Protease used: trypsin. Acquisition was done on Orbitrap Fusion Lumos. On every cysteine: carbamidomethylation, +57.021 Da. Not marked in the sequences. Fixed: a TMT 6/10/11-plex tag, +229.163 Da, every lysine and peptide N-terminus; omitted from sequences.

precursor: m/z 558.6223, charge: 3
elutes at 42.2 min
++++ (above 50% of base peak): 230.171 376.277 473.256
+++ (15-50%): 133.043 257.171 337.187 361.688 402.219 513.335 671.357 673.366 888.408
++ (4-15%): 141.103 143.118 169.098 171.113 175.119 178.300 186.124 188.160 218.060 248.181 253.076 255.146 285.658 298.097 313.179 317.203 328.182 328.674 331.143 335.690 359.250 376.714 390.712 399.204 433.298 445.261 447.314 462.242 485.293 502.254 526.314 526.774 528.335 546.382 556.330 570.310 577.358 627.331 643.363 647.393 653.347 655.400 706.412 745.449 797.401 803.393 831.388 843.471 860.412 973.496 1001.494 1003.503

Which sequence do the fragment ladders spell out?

The precursor ion (m/z 558.6223, charge 3+) has a neutral mass of 1672.845 Da.

Series: y; read from: C-terminus; start: water plus a proton (19.018):
y1 376.277: +357.259 = K(+229.16)
y2 513.335: +137.058 = H
y3 673.366: +160.031 = C(+57.02)
y5 843.471: +170.105 = a gap, perhaps A + V, or G + L/I
y6 1003.503: +160.032 = C(+57.02)
Step from the final y ion to the whole peptide (MH+): 670.35 = an unassigned stretch

b series, N-terminal end first, starting from the mass of a proton (1.007):
b2 402.219: +401.212 = a gap, perhaps D + G, after taking off the terminal +229.16
b3 473.256: +71.037 = A
b4 570.310: +97.054 = P
b5 671.357: +101.047 = T
b6 831.388: +160.031 = C(+57.02)
b7 888.408: +57.020 = G
b8 1001.494: +113.086 = L/I
Between the last b ion and the whole peptide (MH+ - H2O): 654.35 = an unassigned stretch

That gives [401.212]APTCGLCHK; these steps do not settle the rest. I and L are not distinguished.

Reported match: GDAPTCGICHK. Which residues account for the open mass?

- (tmt)-GD: calculated 401.211, observed 401.212
Whole peptide: calculated 1672.843 Da, measured 1672.845.

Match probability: 99%
Peak annotations: imm. C(cam) at 133.043 | AP-CO internal at 141.103 | GI-CO internal at 143.118 | AP internal at 169.098 | GI internal at 171.113 | CG internal at 218.060 | cleaved tag at 230.171 | y2^2 at 257.171 | CH internal at 298.097 | y3-NH3^2 at 328.674 | CGI internal at 331.143 | y3^2 at 337.187 | y1-NH3 at 359.250 | y1 at 376.277 | b2 at 402.219 | a3 at 445.261 | b3 at 473.256 | y6^2 at 502.254 | y2 at 513.335 | b4 at 570.310 | a5 at 643.363 | b5-H2O at 653.347 | b5 at 671.357 | y3 at 673.366 | a6 at 803.393 | b6 at 831.388 | y5 at 843.471 | a7 at 860.412 | b7 at 888.408 | a8 at 973.496 | b8 at 1001.494 | y6 at 1003.503